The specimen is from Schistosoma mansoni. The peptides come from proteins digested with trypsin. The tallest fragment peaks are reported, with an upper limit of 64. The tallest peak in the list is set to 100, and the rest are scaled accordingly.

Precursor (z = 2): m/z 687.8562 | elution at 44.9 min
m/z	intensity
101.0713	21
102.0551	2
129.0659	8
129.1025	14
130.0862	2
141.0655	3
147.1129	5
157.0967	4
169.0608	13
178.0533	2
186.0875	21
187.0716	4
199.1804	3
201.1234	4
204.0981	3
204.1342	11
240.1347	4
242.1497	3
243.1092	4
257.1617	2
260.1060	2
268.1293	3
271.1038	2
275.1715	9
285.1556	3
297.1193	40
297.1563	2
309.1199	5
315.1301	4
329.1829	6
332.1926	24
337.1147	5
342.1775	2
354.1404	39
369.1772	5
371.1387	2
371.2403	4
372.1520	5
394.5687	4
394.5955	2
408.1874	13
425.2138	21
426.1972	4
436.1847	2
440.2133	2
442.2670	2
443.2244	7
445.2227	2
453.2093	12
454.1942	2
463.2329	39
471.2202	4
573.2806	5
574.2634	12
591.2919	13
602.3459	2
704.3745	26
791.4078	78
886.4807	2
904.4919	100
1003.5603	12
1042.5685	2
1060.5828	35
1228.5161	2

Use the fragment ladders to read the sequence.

Precursor: m/z 687.8562; charge: 2+; neutral mass: 1373.698 Da.

The y series is read from the C-terminus and starts from water plus a proton (19.018):
y1 147.1129: +128.0951 = K
y2 204.1342: +57.0213 = G
y3 275.1715: +71.0373 = A
y4 332.1926: +57.0211 = G
y5 463.2329: +131.0403 = M
y6 591.2919: +128.0590 = Q
y7 704.3745: +113.0826 = L/I
y8 791.4078: +87.0333 = S
y9 904.4919: +113.0841 = L/I
y10 1003.5603: +99.0684 = V
y11 1060.5828: +57.0225 = G
The gap from the last y ion to the whole peptide (MH+) is 314.12, which corresponds to a gap (could be Q + W, in either order)

Stepping through the b ions from the N-terminus, beginning from a proton (1.007):
b ion 187.0716: +186.0643 = a gap (could be W, or A + D, or E + G, in either order)
b ion 315.1301: +128.0585 = Q
b ion 372.1520: +57.0219 = G
b ion 471.2202: +99.0682 = V

So far the sequence reads (186.0643 Da)QGVLSLQMGAGK, with masses in place of the unread parts. L is written for L/I.

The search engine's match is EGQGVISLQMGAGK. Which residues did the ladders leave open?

186.0643 = EG (calculated 186.064)
Its calculated mass is 1373.697 Da, and the precursor gives 1373.698.

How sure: near certain, 99%
What each peak is: 147.1129 (y1); 204.1342 (y2); 275.1715 (y3); 332.1926 (y4); 463.2329 (y5); 591.2919 (y6); 704.3745 (y7); 791.4078 (y8); 904.4919 (y9); 1003.5603 (y10); 1060.5828 (y11); 187.0716 (b2); 315.1301 (b3); 372.1520 (b4); 471.2202 (b5); 129.1025 (y1-H2O); 130.0862 (y1-NH3); 257.1617 (y3-H2O); 574.2634 (y6-NH3); 886.4807 (y9-H2O); 1042.5685 (y11-H2O); 169.0608 (b2-H2O); 297.1193 (b3-H2O); 354.1404 (b4-H2O); 453.2093 (b5-H2O); 454.1942 (b5-NH3); 102.0551 (a1); 443.2244 (a5); 129.0659 (int GA); 157.0967 (int GV); 186.0875 (int GQ); 201.1234 (int IS); 242.1497 (int LQ); 243.1092 (int GQG); 260.1060 (int QM); 285.1556 (int QGV); 329.1829 (int SLQ); 342.1775 (int GQGV); 442.2670 (int ISLQ); 101.0713 (immonium Q)